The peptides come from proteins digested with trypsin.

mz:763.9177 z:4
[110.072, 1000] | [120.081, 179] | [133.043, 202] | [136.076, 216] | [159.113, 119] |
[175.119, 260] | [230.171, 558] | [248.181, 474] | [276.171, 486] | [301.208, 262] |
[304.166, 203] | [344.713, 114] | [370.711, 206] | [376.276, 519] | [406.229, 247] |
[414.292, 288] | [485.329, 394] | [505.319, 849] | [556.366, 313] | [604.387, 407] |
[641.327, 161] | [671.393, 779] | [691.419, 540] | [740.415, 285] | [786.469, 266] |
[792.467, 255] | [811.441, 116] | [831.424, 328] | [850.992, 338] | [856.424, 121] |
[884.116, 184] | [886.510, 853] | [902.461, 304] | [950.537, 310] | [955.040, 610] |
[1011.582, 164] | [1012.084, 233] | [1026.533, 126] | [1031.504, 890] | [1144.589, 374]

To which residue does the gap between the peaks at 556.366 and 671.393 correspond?
That is a gap of 115.027, so it matches aspartate (D) (residue mass 115.027).

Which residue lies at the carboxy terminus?
Lysine (K)

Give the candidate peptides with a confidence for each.
(+229.16)-AIAADC(+57.02)AELHAEGRPVLVGTTSVEK(+229.16)
Assignment confidence: confident
Other contenders: n/a

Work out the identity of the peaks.
| m/z | ion |
|---|---|
| 376.28 | y1 |
| 505.32 | y2 |
| 604.39 | y3 |
| 691.42 | y4 |
| 792.47 | y5 |
| 950.54 | y7 |
| 786.47 | y13++ |
| 850.99 | y14++ |
| 886.51 | y15++ |
| 955.04 | y16++ |
| 1011.58 | y17++ |
| 301.21 | b1 |
| 414.29 | b2 |
| 485.33 | b3 |
| 556.37 | b4 |
| 671.39 | b5 |
| 831.42 | b6 |
| 902.46 | b7 |
| 1031.50 | b8 |
| 1144.59 | b9 |
| 641.33 | b10++ |
| 110.07 | H immonium |
| 133.04 | C(cam) immonium |
| 230.17 | cleaved tag |
| 1012.08 | y17++ iso1 |